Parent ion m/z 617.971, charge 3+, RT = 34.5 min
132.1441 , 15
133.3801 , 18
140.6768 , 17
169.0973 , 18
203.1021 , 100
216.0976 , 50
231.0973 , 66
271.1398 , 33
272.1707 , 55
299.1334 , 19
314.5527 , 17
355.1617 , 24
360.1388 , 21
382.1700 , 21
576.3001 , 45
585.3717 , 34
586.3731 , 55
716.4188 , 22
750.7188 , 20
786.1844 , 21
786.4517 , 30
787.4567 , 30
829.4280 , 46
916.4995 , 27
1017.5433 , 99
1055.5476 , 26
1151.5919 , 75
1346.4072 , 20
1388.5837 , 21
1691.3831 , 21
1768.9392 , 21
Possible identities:
- TEEAGAAAPGPAPGRGEWK	toss-up
Observed mass: 1850.891 Da
Fragment matches:
a2+ 203.1021
b2+ 231.0973
int(AGAA) 271.1398
b3+ 360.1388
y11++ 576.3001
y7+ 829.4280
y11+ 1151.5919

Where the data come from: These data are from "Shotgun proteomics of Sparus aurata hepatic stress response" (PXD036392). Sample: Sparus aurata. Cleaved with trypsin. Spectra were acquired on Q Exactive.